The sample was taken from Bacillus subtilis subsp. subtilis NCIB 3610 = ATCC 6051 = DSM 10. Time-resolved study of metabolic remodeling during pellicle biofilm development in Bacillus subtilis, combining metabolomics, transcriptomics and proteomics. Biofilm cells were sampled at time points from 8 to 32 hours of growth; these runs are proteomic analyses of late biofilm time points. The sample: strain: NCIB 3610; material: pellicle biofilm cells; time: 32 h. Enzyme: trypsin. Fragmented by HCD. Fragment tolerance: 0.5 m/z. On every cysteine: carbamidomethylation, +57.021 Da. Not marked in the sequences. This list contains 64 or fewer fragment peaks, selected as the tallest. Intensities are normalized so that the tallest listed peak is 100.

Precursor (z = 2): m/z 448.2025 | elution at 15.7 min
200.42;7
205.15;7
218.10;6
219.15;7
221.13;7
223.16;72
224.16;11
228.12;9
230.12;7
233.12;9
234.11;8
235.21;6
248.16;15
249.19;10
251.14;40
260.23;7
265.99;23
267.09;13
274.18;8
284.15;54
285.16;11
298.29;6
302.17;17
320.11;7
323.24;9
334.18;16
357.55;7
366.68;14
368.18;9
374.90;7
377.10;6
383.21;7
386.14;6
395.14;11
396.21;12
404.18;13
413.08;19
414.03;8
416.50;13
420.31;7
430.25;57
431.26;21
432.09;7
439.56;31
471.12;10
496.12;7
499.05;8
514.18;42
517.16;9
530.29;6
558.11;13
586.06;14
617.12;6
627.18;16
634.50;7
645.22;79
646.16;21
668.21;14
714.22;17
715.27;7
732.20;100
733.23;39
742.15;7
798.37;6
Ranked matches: {"YSMTEHK": "almost certain, 99%"}
Chemical formula: C38H58N10O13S
Share of listed intensity explained: 56%
Cleavages seen: 5 of 6
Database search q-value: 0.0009
Species: Bacillus subtilis
Fragment annotation: 223.16 a2+, 233.12 b2-H2O+, 251.14 b2+, 284.15 y2+, 323.24 y5++, 366.68 y6++, 395.14 y3-H2O+, 396.21 y3-NH3+, 413.08 y3+, 414.03 y3+ M+1, 439.56 parent-H2O++, 496.12 y4-H2O+, 514.18 y4+, 627.18 y5-H2O+, 645.22 y5+, 646.16 y5+ M+1, 714.22 y6-H2O+, 732.20 y6+, 733.23 y6+ M+1